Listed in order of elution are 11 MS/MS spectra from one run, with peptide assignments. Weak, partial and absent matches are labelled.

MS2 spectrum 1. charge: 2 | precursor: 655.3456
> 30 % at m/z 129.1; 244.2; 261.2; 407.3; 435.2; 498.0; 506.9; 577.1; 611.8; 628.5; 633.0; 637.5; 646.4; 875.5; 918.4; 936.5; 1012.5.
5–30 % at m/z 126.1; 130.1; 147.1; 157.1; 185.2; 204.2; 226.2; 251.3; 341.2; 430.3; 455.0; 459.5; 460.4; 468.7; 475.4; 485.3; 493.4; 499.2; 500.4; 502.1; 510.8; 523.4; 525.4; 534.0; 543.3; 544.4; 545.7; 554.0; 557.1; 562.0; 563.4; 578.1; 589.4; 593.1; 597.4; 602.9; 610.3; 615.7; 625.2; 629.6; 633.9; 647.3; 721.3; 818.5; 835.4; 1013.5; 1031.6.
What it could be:
* SPLHGTQNTINK (0.99)
Termini: one end was not made by the enzyme
Fragment assignments: 129.1 [y1-H2O+], 147.1 [y1+], 157.1 [a2+], 185.2 [b2+], 261.2 [y2+], 407.3 [a4+], 435.2 [b4+], 475.4 [y4+], 506.9 [y9++], 563.4 [y10++], 589.4 [y5+], 611.8 [y11++], 646.4 [precursor-H2O++], 721.3 [b7+], 818.5 [y7+], 835.4 [b8+], 875.5 [y8+], 918.4 [b9-H2O+], 936.5 [b9+], 1012.5 [y9+], 1013.5 [y9+ M+1], 1031.6 [b10-H2O+]

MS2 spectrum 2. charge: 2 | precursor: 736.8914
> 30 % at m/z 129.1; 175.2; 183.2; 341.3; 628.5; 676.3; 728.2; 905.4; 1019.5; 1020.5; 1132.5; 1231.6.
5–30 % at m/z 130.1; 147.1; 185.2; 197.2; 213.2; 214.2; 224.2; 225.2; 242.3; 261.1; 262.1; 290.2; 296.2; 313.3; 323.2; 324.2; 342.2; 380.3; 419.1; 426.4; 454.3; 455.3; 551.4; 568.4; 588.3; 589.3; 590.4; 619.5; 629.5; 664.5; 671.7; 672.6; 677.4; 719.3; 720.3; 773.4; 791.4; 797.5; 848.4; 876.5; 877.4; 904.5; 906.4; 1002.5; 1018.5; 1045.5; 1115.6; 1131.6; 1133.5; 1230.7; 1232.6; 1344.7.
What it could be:
* KLVINGGN(deam)GTVEDR (0.98)
Fragment assignments: 175.2 [y1+], 224.2 [b2-H2O+], 242.3 [b2+], 290.2 [y2+], 313.3 [a3+], 323.2 [b3-H2O+], 341.3 [b3+], 419.1 [y3+], 426.4 [a4+], 454.3 [b4+], 455.3 [b4+ M+1], 551.4 [b5-NH3+], 568.4 [b5+], 619.5 [y5+], 676.3 [y6+], 677.4 [y6+ M+1], 728.2 [precursor-H2O++], 773.4 [y7-H2O+], 791.4 [y7+], 797.5 [b8+], 848.4 [y8+], 905.4 [y9+], 906.4 [y9+ M+1], 1019.5 [y10+], 1020.5 [y10+ M+1], 1115.6 [y11-NH3+], 1132.5 [y11+], 1133.5 [y11+ M+1], 1231.6 [y12+], 1232.6 [y12+ M+1], 1344.7 [y13+]

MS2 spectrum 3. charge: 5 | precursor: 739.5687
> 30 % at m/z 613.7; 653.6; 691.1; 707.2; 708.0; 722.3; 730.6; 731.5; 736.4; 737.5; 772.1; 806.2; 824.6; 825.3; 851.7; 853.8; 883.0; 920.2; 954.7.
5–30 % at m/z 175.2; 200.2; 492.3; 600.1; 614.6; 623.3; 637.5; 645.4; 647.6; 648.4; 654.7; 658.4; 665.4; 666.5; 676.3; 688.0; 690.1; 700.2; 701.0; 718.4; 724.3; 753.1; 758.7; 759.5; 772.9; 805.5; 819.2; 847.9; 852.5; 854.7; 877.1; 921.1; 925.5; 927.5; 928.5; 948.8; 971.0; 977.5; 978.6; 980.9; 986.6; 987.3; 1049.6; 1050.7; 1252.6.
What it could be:
* APPQTQLPSGASSGTGSASATHGGAPLPGTRGPGASVHDR as its M+1 isotope (0.90)
Fragment assignments: 175.2 [y1+], 623.3 [b6+], 647.6 [y20+++], 700.2 [y22+++], 718.4 [b7-H2O+], 724.3 [y7-NH3+], 736.4 [b7+], 737.5 [b7+ M+1], 772.1 [y25+++], 805.5 [y26+++ or a8+], 824.6 [y27+++], 851.7 [y18++], 853.8 [y28+++], 920.2 [y19++ or b9+], 925.5 [y31+++], 977.5 [b10+], 1049.6 [y22++]

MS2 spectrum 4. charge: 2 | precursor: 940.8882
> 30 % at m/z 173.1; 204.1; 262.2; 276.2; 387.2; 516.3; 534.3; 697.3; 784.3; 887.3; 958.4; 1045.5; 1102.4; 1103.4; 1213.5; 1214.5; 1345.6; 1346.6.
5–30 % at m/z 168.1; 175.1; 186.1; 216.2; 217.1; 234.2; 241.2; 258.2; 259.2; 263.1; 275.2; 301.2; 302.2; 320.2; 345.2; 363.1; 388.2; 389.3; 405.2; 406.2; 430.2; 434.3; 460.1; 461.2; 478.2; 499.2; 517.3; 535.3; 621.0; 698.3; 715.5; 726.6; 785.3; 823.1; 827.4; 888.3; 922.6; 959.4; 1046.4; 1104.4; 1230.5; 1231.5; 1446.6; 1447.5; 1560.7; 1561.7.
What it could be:
* TAFNTDQGSACSYEEEK as its M+1 isotope (0.99)
Fragment assignments: 173.1 [b2+], 258.2 [y2-H2O+], 276.2 [y2+], 320.2 [b3+], 387.2 [y3-H2O+], 405.2 [y3+], 434.3 [b4+], 534.3 [y4+], 535.3 [b5+], 697.3 [y5+], 784.3 [y6+], 785.3 [y6+ M+1], 887.3 [y7+], 888.3 [y7+ M+1], 958.4 [y8+], 959.4 [y8+ M+1], 1045.5 [y9+], 1046.4 [y9+ M+1], 1102.4 [y10+], 1103.4 [y10+ M+1], 1213.5 [y11-NH3+], 1214.5 [y11-NH3+ M+1], 1230.5 [y11+], 1231.5 [y11+ M+1], 1345.6 [y12+], 1346.6 [b13+], 1446.6 [y13+], 1560.7 [y14+], 1561.7 [y14+ M+1]

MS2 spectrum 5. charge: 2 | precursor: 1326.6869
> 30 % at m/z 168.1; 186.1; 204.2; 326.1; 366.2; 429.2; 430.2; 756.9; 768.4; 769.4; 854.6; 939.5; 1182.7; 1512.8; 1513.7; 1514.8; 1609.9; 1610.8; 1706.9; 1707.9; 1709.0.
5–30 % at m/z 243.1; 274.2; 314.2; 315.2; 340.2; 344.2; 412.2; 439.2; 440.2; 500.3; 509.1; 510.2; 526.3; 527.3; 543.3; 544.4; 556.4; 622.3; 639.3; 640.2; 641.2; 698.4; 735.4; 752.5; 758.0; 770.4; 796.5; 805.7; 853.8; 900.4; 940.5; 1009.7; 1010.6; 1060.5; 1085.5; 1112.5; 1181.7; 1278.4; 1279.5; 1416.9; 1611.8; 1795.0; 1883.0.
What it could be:
* SLINQTLSSPPPPHGDLGAPQNPNAK as its M+2 isotope (0.75)
* SLINQTLSSPPPPHGDLGAPQN(deam)PNAK as its M+1 isotope (0.10)
* SLINQTLSSPPPPHGDLGAPQNPN(deam)AK as its M+1 isotope (0.05)
Deamidation and a 13C precursor both add about 1 Da.
Fragment assignments (best match): 314.2 [b3+], 412.2 [y4-NH3+], 429.2 [y4+], 526.3 [y5-NH3+], 543.3 [y5+], 556.4 [b5+], 639.3 [b6-H2O+], 640.2 [b6-NH3+], 735.4 [b14++], 752.5 [b7-H2O+], 756.9 [y15++], 768.4 [y7+], 770.4 [b7+], 796.5 [y16-H2O++], 805.7 [y16++], 1009.7 [y10+], 1181.7 [y12+], 1512.8 [y15+], 1513.7 [y15+ M+1], 1609.9 [y16+], 1706.9 [y17+], 1795.0 [b18-NH3+], 1883.0 [b19+]

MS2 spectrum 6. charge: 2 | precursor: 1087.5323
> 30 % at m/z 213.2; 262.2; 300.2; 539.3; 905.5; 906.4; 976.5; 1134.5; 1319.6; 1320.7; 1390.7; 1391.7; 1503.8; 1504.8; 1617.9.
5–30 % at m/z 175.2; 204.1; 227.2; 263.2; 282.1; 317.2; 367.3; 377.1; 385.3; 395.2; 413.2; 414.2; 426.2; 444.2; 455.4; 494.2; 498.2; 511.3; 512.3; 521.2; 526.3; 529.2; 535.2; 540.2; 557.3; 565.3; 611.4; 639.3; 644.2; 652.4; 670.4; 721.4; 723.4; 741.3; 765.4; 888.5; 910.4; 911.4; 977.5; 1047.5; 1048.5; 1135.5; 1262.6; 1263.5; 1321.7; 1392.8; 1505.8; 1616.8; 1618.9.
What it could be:
* GSPDSIILAGQSAAPSWGTDSR as its M+1 isotope (0.99)
Fragment assignments: 175.2 [y1+], 262.2 [y2+], 377.1 [y3+], 426.2 [b5-H2O+], 444.2 [b5+], 529.2 [a6+], 535.2 [y5+], 539.3 [b6-H2O+], 540.2 [b6-H2O+ M+1], 557.3 [b6+], 652.4 [b7-H2O+], 670.4 [b7+], 721.4 [y6+], 765.4 [b8-H2O+], 888.5 [y8-NH3+], 905.5 [y8+], 906.4 [y8+ M+1], 976.5 [y9+], 977.5 [y9+ M+1], 1047.5 [y10+], 1048.5 [y10+ M+1], 1134.5 [y11+], 1135.5 [y11+ M+1], 1262.6 [y12+], 1263.5 [y12+ M+1], 1319.6 [y13+], 1320.7 [y13+ M+1], 1390.7 [y14+], 1391.7 [y14+ M+1], 1503.8 [y15+], 1504.8 [y15+ M+1], 1616.8 [y16+]

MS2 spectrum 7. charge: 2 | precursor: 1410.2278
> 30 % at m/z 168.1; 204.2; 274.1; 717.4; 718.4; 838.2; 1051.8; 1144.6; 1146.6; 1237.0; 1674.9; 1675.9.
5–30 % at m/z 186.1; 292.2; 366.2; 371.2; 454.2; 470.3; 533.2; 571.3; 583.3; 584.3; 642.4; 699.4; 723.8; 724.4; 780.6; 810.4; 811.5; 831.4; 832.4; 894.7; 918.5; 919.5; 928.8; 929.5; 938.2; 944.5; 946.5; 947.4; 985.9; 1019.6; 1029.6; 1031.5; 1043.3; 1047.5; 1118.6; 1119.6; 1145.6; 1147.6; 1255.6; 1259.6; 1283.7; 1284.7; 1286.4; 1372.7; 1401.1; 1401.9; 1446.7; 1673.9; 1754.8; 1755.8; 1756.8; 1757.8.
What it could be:
* RNMAASTTITVHYLDLSLNPSGEVTK as its M+1 isotope (0.99)
Fragment assignments: 533.2 [y5+], 699.4 [y7-H2O+], 717.4 [y7+], 718.4 [y7+ M+1], 780.6 [b14++], 831.4 [y8+], 832.4 [y8+ M+1], 838.2 [b15++], 918.5 [a9+], 929.5 [b9-NH3+], 938.2 [b17++], 944.5 [y9+], 946.5 [b9+], 947.4 [b9+ M+1], 1019.6 [a10+], 1029.6 [b10-H2O+], 1031.5 [y10+], 1047.5 [b10+], 1051.8 [b19++], 1118.6 [a11+], 1144.6 [y11+], 1145.6 [y11+ M+1], 1146.6 [b11+], 1147.6 [b11+ M+1], 1237.0 [b23++], 1255.6 [a12+], 1259.6 [y12+], 1283.7 [b12+], 1284.7 [b12+ M+1], 1286.4 [b24++], 1372.7 [y13+], 1446.7 [b13+], 1674.9 [b15+], 1675.9 [b15+ M+1]

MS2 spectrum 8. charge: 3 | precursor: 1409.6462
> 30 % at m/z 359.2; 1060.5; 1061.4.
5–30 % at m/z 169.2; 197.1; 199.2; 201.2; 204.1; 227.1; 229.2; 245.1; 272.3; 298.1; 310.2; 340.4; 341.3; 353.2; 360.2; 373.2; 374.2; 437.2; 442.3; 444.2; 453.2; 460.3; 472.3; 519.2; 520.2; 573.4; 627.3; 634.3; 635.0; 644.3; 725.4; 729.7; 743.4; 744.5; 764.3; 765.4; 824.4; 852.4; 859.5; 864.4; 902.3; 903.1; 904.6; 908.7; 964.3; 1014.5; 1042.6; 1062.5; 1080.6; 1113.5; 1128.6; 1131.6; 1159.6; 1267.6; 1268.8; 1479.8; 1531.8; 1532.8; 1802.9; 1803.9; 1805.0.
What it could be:
* VEYTPYEEGVHSVDVTYDGSPVPSSPFQVPVTEGCDPSR as its M+1 isotope (0.90)
Fragment assignments: 201.2 [a2+], 229.2 [b2+], 245.1 [y2-NH3+], 341.3 [y3-H2O+], 359.2 [y3+], 360.2 [y3+ M+1], 374.2 [b3-H2O+], 634.3 [y6+], 644.3 [y12++], 725.4 [a6+], 864.4 [y8+], 902.3 [y17++], 1060.5 [y10+], 1061.4 [y10+ M+1], 1159.6 [y11+], 1531.8 [y14+], 1802.9 [y17+]

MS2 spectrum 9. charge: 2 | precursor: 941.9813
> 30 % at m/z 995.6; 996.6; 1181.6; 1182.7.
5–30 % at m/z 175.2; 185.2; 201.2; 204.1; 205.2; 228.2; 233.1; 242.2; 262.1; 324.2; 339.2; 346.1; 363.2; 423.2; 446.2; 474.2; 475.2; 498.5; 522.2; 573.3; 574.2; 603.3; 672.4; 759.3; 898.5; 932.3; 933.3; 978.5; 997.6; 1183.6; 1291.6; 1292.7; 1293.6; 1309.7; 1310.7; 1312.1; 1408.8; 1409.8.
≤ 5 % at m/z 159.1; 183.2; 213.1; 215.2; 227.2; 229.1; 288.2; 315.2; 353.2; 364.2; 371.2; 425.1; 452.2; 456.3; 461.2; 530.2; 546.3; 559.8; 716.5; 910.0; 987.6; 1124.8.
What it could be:
* CELQVQGEPPEVVWLR as its M+1 isotope (0.90)
* CELQ(deam)VQGEPPEVVWLR (0.10)
Deamidation and a 13C precursor both add about 1 Da.
Fragment assignments (best match): 159.1 [imm. W], 175.2 [y1+], 215.2 [b2-H2O+], 233.1 [b2+], 288.2 [y2+], 346.1 [b3+], 446.2 [a4+], 474.2 [b4+ or y3+], 498.5 [y8++], 573.3 [b5+ or y4+], 672.4 [y5+], 898.5 [y7+], 978.5 [y8-NH3+], 995.6 [y8+], 996.6 [y8+ M+1], 1181.6 [y10+], 1182.7 [y10+ M+1], 1291.6 [b12-H2O+], 1292.7 [y11-NH3+ or b12-NH3+], 1309.7 [y11+], 1408.8 [y12+]

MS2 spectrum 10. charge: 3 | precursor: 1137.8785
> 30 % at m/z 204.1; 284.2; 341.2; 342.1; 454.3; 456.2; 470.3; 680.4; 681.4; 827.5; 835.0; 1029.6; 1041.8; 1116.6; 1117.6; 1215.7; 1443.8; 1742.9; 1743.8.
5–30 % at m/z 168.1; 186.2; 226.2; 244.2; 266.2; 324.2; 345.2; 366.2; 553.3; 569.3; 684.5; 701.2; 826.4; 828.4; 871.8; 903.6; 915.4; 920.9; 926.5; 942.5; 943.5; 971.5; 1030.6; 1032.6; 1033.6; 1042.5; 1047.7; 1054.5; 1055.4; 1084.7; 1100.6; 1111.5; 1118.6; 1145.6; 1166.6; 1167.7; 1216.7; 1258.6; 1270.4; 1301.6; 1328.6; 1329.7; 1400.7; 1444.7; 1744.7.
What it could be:
* LGEGQFGEVHLCEVEDPQDLVSSDFPISVHK as its M+1 isotope (0.90)
Fragment assignments: 266.2 [y2-H2O+], 284.2 [y2+], 341.2 [y6++], 345.2 [b7++], 366.2 [y3-NH3+], 470.3 [y4+], 680.4 [y6+], 681.4 [y6+ M+1], 827.5 [y7+], 828.4 [y7+ M+1], 835.0 [y15++], 871.8 [b16++], 942.5 [y8+], 1029.6 [y9+], 1030.6 [y9+ M+1], 1041.8 [b19++], 1054.5 [b10+], 1116.6 [y10+], 1117.6 [y10+ M+1], 1167.7 [b11+], 1215.7 [y11+], 1216.7 [y11+ M+1], 1443.8 [y13+], 1444.7 [y13+ M+1], 1742.9 [b16+], 1743.8 [b16+ M+1]

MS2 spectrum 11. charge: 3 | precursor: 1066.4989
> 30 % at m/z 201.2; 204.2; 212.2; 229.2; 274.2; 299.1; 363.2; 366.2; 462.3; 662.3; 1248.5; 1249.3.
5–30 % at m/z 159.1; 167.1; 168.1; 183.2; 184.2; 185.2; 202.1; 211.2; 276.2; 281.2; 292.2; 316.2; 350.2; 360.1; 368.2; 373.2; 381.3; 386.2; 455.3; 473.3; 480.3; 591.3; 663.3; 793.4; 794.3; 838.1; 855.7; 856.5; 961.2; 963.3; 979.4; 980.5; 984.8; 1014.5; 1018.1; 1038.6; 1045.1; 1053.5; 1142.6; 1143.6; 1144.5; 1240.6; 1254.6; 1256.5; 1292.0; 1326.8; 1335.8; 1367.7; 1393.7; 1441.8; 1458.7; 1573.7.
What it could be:
* DLSPNSSPFQAQLTHDSDIYWMAEVSEK as its M+2 isotope (0.80)
* DLSPNSSPFQAQ(deam)LTHDSDIYWMAEVSEK as its M+1 isotope (0.05)
Deamidation and a 13C precursor both add about 1 Da.
Fragment assignments (best match): 159.1 [imm. W], 201.2 [a2+], 211.2 [b2-H2O+], 229.2 [b2+], 276.2 [y2+], 316.2 [b3+], 363.2 [y3+], 462.3 [y4+], 591.3 [y5+], 662.3 [y6+], 793.4 [y7+], 979.4 [y8+], 1142.6 [y9+], 1248.5 [y21++], 1254.6 [b12-H2O+], 1292.0 [y22++], 1367.7 [b13-H2O+ or b24++]

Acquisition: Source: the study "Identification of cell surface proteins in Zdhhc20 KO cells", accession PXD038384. Species of origin: Mus musculus. ZDHHC20, a palmitoyl transferase found in an shRNA screen to promote the metastatic outgrowth of pancreatic cancer cells, was knocked out by CRISPR/Cas9 in mouse pancreatic cancer cells. The cell surface proteome of the knockout cells was compared with that of the parental cells. Conditions of this sample: material: pancreatic cancer cells; genotype: wild type (parental); extract: cell surface biotinylation enrichment. Digestion of the proteins employed trypsin. Note that the data were acquired on Orbitrap Fusion Lumos with HCD fragmentation. Fragment masses are of low resolution, good to about 0.5 m/z.